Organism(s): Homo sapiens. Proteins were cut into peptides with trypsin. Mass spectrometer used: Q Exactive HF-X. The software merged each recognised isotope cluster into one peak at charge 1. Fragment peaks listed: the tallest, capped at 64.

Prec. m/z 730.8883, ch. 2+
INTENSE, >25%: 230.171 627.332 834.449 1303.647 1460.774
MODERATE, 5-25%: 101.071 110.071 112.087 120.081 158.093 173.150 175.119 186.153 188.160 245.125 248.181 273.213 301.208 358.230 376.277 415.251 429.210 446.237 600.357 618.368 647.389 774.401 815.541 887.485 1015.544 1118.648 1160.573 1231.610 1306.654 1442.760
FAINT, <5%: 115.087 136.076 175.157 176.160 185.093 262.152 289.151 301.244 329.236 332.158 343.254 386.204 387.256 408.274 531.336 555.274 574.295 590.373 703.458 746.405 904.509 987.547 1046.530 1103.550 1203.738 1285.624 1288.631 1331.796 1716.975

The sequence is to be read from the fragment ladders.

A neutral mass of 1459.762 Da follows from the precursor at m/z 730.8883 with charge 2+.

We read the y series from the C-terminus, starting from water plus a proton (19.018):
y1 175.119: +156.101 = R
y2 262.152: +87.033 = S
y4 446.237: +184.085 = a gap, perhaps P + S
y5 574.295: +128.058 = Q
y7 834.449: +260.154 = a gap, perhaps F + L/I
y9 1046.530: +212.081 = a gap, perhaps D + P
y10 1103.550: +57.020 = G
y11 1160.573: +57.023 = G
MH+ - last y ion: 300.20 = A with the terminal +229.16

b ladder (N-terminus first), start = proton (1.007):
b1 301.208: +300.201 = A with the terminal +229.16
b2 358.230: +57.022 = G
b3 415.251: +57.021 = G
b5 627.332: +212.081 = a gap, perhaps D + P
b6 774.401: +147.069 = F
b7 887.485: +113.084 = L/I
b8 1015.544: +128.059 = Q

Partial sequence: [+229.1629]-AGG[212.081 Da]FLQ[184.085 Da]SR. I and L are not distinguished.

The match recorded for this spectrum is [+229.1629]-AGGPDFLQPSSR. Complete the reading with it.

The gap of 212.081 is PD, calculated 212.080.
The gap of 184.085 is PS, calculated 184.085.
Peptide mass: 1459.762 Da (calculated).

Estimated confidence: very strong, 99%
Annotation: {"precursor": 1460.774, "whole tag": 230.171, "b5": 627.332, "y7": 834.449, "y1": 175.119, "b6": 774.401, "b1": 301.208, "y4": 446.237, "a1": 273.213, "y4-17": 429.210, "b7": 887.485, "b8": 1015.544, "y11": 1160.573, "imm. F": 120.081, "b3": 415.251, "b2": 358.230, "imm. Q": 101.071, "y1-17": 158.093, "y2-17": 245.125, "imm. R-17": 112.087, "y9": 1046.530, "y5": 574.295, "y10": 1103.550, "a8": 987.547, "y2": 262.152, "y3-17": 332.158, "a6": 746.405, "a3": 387.256}